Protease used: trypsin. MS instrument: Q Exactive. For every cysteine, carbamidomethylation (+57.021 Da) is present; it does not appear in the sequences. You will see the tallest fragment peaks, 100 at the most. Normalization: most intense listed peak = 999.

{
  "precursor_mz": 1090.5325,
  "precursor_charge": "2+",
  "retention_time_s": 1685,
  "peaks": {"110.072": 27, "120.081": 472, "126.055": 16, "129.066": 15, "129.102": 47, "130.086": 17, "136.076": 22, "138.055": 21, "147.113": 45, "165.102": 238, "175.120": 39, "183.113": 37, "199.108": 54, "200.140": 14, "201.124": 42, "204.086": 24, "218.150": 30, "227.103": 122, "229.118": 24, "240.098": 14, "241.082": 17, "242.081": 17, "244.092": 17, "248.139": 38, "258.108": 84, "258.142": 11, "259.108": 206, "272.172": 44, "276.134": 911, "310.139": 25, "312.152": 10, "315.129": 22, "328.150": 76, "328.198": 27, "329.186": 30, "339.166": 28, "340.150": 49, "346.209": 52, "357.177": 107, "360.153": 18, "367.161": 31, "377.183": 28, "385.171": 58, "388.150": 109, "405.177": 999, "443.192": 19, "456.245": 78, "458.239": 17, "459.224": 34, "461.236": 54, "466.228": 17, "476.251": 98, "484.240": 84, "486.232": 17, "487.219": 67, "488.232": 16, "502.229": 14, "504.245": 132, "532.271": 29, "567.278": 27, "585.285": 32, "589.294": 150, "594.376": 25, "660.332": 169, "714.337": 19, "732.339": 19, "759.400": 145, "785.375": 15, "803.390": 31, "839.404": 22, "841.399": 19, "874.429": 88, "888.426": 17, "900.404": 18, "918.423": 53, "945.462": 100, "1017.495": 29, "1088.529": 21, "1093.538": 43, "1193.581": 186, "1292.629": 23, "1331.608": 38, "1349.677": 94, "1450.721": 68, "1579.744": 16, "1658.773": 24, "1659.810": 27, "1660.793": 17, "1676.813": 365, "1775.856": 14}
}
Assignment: no reliable match
Observed mass: 2179.050 Da